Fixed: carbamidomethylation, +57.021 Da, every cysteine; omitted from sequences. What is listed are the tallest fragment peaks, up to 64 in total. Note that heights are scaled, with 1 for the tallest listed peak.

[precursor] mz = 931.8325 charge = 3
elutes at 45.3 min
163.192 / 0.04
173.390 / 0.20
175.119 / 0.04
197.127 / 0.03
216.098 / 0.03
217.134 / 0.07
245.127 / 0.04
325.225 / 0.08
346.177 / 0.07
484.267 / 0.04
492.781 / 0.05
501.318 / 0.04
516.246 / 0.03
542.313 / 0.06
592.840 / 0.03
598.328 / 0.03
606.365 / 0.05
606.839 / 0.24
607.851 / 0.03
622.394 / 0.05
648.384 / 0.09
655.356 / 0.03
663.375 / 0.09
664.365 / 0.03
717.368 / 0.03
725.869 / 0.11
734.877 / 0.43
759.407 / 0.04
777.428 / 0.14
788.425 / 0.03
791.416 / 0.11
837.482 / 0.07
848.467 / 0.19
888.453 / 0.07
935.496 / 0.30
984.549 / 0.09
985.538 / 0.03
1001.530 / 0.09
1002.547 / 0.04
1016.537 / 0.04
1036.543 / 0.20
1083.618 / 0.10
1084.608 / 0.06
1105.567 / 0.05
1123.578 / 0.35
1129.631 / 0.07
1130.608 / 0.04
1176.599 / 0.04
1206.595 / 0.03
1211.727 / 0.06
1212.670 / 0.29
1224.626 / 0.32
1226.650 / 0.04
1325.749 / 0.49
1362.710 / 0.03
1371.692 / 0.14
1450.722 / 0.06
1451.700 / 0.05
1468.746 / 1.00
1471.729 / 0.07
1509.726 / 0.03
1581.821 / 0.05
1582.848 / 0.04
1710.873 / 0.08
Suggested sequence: PVKPSLSQFVELPFTSTSAEFNVLR (prob. 0.99)
Formula: C129H201N31O38
Cleavages seen: 18 of 24
Source protein: Periplasmic oligopeptide-binding protein (oppA, A0A0D8FXN5)
Protein positions: 289-313
Organism: Ferrimicrobium acidiphilum
Observed mass: 2792.476 Da
Fragment matches:
163.192 / 0.04 = unknown
173.390 / 0.20 = unknown
175.119 / 0.04 = y1
197.127 / 0.03 = b2
216.098 / 0.03 = int SQ
217.134 / 0.07 = int PF-CO
245.127 / 0.04 = int PF
325.225 / 0.08 = b3
346.177 / 0.07 = int PFT
484.267 / 0.04 = b9-NH3++
492.781 / 0.05 = b9++
501.318 / 0.04 = y4
516.246 / 0.03 = unknown
542.313 / 0.06 = b10++
592.840 / 0.03 = unknown
598.328 / 0.03 = b11-NH3++
606.365 / 0.05 = unknown
606.839 / 0.24 = b11++
607.851 / 0.03 = unknown
622.394 / 0.05 = b6
648.384 / 0.09 = y5
655.356 / 0.03 = unknown
663.375 / 0.09 = b12++
664.365 / 0.03 = unknown
717.368 / 0.03 = unknown
725.869 / 0.11 = y13-H2O++
734.877 / 0.43 = y13++
759.407 / 0.04 = y6-H2O
777.428 / 0.14 = y6
788.425 / 0.03 = unknown
791.416 / 0.11 = y14++
837.482 / 0.07 = b8
848.467 / 0.19 = y7
888.453 / 0.07 = unknown
935.496 / 0.30 = y8
984.549 / 0.09 = b9
985.538 / 0.03 = unknown
1001.530 / 0.09 = unknown
1002.547 / 0.04 = unknown
1016.537 / 0.04 = unknown
1036.543 / 0.20 = y9
1083.618 / 0.10 = b10
1084.608 / 0.06 = unknown
1105.567 / 0.05 = y10-H2O
1123.578 / 0.35 = y10
1129.631 / 0.07 = unknown
1130.608 / 0.04 = unknown
1176.599 / 0.04 = unknown
1206.595 / 0.03 = unknown
1211.727 / 0.06 = unknown
1212.670 / 0.29 = b11
1224.626 / 0.32 = y11
1226.650 / 0.04 = unknown
1325.749 / 0.49 = b12
1362.710 / 0.03 = unknown
1371.692 / 0.14 = y12
1450.722 / 0.06 = y13-H2O
1451.700 / 0.05 = unknown
1468.746 / 1.00 = y13
1471.729 / 0.07 = unknown
1509.726 / 0.03 = unknown
1581.821 / 0.05 = y14
1582.848 / 0.04 = unknown
1710.873 / 0.08 = y15

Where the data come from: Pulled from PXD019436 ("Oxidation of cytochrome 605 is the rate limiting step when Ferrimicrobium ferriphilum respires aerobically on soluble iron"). Derived from Ferrimicrobium acidiphilum DSM 19497. Sample conditions: run type: fraction series; strain: DSM 19497; material: cells; fraction: basic reverse phase fraction 05. The digest was prepared with trypsin. Instrument: Orbitrap Fusion, HCD.